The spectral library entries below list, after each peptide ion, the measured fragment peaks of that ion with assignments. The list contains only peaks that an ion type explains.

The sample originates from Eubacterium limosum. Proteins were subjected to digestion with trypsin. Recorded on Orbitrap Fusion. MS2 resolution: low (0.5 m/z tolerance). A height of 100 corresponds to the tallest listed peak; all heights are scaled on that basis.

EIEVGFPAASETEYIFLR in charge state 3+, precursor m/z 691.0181
288.2 23 y(2)
435.3 71 y(3)
453.2 17 b(4)-H2O
471.3 17 b(4)
528.2 23 b(5)
548.3 23 y(4)
671.9 45 b(13)-H2O 2+
675.4 48 b(6)
676.3 21 b(6) iso1
681.1 25 b(13) 2+
698.8 30 y(12) 2+
711.4 34 y(5)
762.5 31 b(14) 2+
772.2 76 y(13) 2+ or b(7)
801.0 79 y(14) 2+
819.0 100 b(15) 2+
840.3 21 y(6)
892.3 34 b(16) 2+
949.2 41 b(17) 2+
How sure: 0.99

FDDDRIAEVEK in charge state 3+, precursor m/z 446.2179
235.1 9 a(2)
263.1 12 b(2)
375.3 4 y(3)
378.1 7 b(3)
379.2 1 b(3) iso1
422.9 6 y(7) 2+
440.2 12 precursor-H2O 3+
480.2 25 y(8) 2+
504.3 4 y(4)
505.3 1 y(4) iso1
537.7 72 y(9) 2+
575.2 5 y(5)
595.5 100 y(10) 2+
How sure: 0.99